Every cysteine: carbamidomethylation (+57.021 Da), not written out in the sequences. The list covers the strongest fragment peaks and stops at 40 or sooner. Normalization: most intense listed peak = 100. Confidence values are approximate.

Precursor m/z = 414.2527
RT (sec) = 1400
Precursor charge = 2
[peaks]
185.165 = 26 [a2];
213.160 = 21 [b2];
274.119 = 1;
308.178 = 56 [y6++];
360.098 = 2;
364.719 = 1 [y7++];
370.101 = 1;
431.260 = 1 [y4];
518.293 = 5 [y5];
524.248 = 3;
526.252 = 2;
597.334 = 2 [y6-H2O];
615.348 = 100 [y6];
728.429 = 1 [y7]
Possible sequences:
* VLPSLNGK, 99%
Molecular formula: C37H66N10O11 | Error: -0.5 ppm | Share of listed intensity explained: 96% | Stretches of unproven order: L5-K8

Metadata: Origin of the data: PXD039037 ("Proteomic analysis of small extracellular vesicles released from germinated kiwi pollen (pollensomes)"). The material is from Actinidia chinensis. Extracellular vesicles (pollensomes) were isolated from the medium of kiwi pollen germinated in vitro and profiled by proteomics. The aim was to characterise the vesicle proteome and its markers such as ALIX homolog. Sample conditions: material: extracellular vesicles from pollen; treatment: germinated pollen; medium: germination medium (10% sucrose, boric acid, calcium nitrate). Digestion protease: trypsin. The experiment used TripleTOF 6600 as its mass spectrometer.